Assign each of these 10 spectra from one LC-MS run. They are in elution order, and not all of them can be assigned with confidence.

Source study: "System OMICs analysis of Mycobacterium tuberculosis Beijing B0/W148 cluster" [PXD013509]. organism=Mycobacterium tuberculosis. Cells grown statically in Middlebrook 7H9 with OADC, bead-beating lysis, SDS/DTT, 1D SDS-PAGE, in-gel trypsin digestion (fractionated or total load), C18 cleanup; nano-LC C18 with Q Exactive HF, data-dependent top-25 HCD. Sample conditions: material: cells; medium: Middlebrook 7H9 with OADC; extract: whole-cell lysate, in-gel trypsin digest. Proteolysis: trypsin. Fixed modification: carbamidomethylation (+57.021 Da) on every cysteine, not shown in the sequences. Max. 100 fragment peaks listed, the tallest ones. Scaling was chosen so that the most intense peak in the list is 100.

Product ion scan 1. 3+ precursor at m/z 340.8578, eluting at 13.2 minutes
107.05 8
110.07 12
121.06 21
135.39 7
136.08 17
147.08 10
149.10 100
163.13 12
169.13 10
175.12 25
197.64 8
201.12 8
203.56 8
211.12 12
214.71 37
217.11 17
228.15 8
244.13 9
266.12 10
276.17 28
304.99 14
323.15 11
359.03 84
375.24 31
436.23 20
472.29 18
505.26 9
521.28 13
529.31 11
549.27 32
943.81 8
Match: ARYTGPVTR 0.99
Calculated mass: 1019.5512 Da
Intensity explained: 31%
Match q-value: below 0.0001
Taxon: Mycobacterium tuberculosis
Observed mass: 1019.552 Da
Fragment annotation: 175.12 [y1] | 276.17 [y2] | 375.24 [y3] | 472.29 [y4] | 529.31 [y5] | 228.15 [b2] | 549.27 [b5] | 211.12 [b2-NH3] | 521.28 [a5] | 136.08 [imm. Y]

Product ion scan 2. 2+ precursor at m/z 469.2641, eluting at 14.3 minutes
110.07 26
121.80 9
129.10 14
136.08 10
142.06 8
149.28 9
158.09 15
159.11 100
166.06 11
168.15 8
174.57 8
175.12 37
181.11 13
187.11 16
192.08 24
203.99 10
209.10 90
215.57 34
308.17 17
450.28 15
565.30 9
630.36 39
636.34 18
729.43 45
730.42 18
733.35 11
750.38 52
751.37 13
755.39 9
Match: AHVAAELAR 0.90
Calculated mass: 936.5141 Da
Intensity explained: 41%
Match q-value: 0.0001
Observed mass: 936.514 Da
Fragment annotation: 175.12 [y1] | 630.36 [y6] | 729.43 [y7] | 209.10 [b2] | 308.17 [b3] | 158.09 [y1-NH3] | 181.11 [a2] | 110.07 [imm. H]

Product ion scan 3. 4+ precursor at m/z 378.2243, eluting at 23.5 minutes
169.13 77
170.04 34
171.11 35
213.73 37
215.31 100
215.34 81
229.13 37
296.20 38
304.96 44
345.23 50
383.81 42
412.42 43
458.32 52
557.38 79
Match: DVVERVAPSVLLGR 0.60; none of these 0.40
Observed mass: 1508.868 Da
Fragment annotation: 345.23 [y3] | 458.32 [y4] | 557.38 [y5]

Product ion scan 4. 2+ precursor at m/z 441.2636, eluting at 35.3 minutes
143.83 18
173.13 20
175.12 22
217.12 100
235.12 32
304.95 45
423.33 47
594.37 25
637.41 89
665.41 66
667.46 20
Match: RLGPIGAPT 0.90
Calculated mass: 880.5131 Da
Intensity explained: 39%
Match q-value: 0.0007
Taxon: Mycobacterium tuberculosis
Observed mass: 880.513 Da
Fragment annotation: 217.12 [y2] | 594.37 [b6] | 665.41 [b7]

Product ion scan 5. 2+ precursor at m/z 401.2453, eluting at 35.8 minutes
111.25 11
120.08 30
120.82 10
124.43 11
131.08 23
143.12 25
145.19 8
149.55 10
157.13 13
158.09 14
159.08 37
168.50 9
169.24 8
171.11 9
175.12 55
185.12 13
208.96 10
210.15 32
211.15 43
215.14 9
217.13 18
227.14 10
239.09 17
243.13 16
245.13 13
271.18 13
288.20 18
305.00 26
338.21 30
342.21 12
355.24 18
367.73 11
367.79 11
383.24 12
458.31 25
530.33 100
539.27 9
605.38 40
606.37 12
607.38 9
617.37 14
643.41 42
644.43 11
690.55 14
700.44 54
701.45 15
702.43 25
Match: TGLELIR 0.98
Calculated mass: 800.4756 Da
Intensity explained: 38%
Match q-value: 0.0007
Observed mass: 800.476 Da
Fragment annotation: 175.12 [y1] | 288.20 [y2] | 530.33 [y4] | 643.41 [y5] | 700.44 [y6] | 159.08 [b2] | 158.09 [y1-NH3] | 271.18 [y2-NH3] | 342.21 [y6-NH3^2+] | 131.08 [a2]

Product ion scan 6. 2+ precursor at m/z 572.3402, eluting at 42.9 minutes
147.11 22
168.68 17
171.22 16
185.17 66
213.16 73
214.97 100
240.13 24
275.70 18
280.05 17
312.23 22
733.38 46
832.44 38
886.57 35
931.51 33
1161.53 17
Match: VLVVTLTGGER 0.90
Calculated mass: 1142.6659 Da
Intensity explained: 22%
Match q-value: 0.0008
Taxon: Mycobacterium tuberculosis
Observed mass: 1142.666 Da
Fragment annotation: 733.38 [y7] | 832.44 [y8] | 931.51 [y9]

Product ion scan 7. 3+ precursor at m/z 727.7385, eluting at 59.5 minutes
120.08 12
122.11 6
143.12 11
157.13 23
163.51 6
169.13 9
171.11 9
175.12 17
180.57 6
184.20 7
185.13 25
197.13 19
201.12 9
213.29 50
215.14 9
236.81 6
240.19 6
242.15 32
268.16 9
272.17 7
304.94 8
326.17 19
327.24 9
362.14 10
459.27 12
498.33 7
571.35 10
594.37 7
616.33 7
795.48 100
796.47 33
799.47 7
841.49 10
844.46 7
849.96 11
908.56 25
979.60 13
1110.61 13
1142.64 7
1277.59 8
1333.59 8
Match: LAGLQPVAEALTGTIATDQRR 0.90
Calculated mass: 2180.1913 Da
Intensity explained: 22%
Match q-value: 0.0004
Taxon: Mycobacterium tuberculosis
Observed mass: 2180.194 Da
Fragment annotation: 175.12 [y1] | 459.27 [y3] | 616.33 [y11^2+] | 849.96 [y16^2+] | 185.13 [b2] | 242.15 [b3] | 157.13 [a2] | 268.16 [internal PVA]

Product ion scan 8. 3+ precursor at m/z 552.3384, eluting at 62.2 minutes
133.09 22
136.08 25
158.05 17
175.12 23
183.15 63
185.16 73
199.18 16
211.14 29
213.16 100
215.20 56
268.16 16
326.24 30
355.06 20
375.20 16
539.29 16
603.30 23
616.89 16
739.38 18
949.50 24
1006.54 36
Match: VLLLPLGPLAEHNIR 0.90
Calculated mass: 1653.9930 Da
Intensity explained: 61%
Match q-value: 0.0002
Taxon: Mycobacterium tuberculosis
Observed mass: 1653.993 Da
Fragment annotation: 175.12 [y1] | 739.38 [y6] | 1006.54 [y9] | 213.16 [b2] | 326.24 [b3] | 185.16 [a2] | 183.15 [internal LP-CO] | 211.14 [internal LP] | 268.16 [internal PLG]

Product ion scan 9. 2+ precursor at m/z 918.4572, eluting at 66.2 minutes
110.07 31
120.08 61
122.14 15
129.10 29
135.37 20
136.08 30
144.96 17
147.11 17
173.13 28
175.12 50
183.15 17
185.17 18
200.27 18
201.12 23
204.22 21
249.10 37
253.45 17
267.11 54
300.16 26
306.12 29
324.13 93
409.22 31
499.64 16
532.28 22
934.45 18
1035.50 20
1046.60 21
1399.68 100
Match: EHGLPFLFFTDQATGR 0.90
Calculated mass: 1834.9002 Da
Intensity explained: 54%
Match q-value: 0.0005
Taxon: Mycobacterium tuberculosis
Observed mass: 1834.900 Da
Fragment annotation: 175.12 [y1] | 532.28 [y5] | 1399.68 [y12] | 267.11 [b2] | 324.13 [b3] | 249.10 [b2-H2O] | 306.12 [b3-H2O] | 110.07 [imm. H] | 120.08 [imm. F]

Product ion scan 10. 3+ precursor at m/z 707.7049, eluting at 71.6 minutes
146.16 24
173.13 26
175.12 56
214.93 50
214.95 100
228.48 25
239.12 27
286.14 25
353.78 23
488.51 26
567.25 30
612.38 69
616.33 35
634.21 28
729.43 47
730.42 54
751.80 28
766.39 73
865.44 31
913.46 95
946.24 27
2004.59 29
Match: THDWLLVETLGDEPAVVAR 0.90
Calculated mass: 2120.0902 Da
Intensity explained: 38%
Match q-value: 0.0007
Observed mass: 2120.093 Da
Fragment annotation: 175.12 [y1] | 612.38 [y6] | 913.46 [y9] | 239.12 [b2] | 766.39 [b6] | 865.44 [b7]